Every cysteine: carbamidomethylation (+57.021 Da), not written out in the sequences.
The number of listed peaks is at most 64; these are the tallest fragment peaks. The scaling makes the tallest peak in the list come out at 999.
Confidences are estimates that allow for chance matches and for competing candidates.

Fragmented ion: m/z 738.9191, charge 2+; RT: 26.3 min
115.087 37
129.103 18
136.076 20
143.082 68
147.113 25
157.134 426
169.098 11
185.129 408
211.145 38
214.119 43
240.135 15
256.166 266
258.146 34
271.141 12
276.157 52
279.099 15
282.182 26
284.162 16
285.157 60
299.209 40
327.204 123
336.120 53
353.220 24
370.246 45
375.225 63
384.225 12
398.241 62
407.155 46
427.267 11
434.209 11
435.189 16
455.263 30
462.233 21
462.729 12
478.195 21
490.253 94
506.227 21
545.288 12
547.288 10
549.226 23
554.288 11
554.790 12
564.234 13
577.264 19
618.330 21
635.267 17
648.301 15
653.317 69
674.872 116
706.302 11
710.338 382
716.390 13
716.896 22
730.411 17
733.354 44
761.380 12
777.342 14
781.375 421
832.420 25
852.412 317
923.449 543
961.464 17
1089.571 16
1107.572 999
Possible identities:
1. LKKALAAAGYDVEK [0.90]
Share of listed intensity explained: 84%; Bonds covered: 10 of 13; Observed mass: 1475.824 Da
Marked peaks: int(AA-CO) at 115.087 | y1-H2O at 129.103 | imm Y at 136.076 | int(AA) at 143.082 | y1 at 147.113 | int(AL-CO) at 157.134 | int(AL) at 185.129 | int(AAA) at 214.119 | int(ALA) at 256.166 | y2-H2O at 258.146 | int(AAAG) at 271.141 | y2 at 276.157 | int(YD) at 279.099 | int(ALAA) at 327.204 | int(GYD) at 336.120 | y3 at 375.225 | int(AGYD) at 407.155 | int(GYDV) at 435.189 | y9^2 at 462.233 | y4 at 490.253 | y11-H2O^2 at 545.288 | y11^2 at 554.288 | y11^2+i at 554.790 | y5 at 653.317 | y6 at 710.338 | p-NH3^2 at 730.411 | y7 at 781.375 | y8 at 852.412 | y9 at 923.449 | y11 at 1107.572

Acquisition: This one is from Homo sapiens. Fragmentation mode: HCD.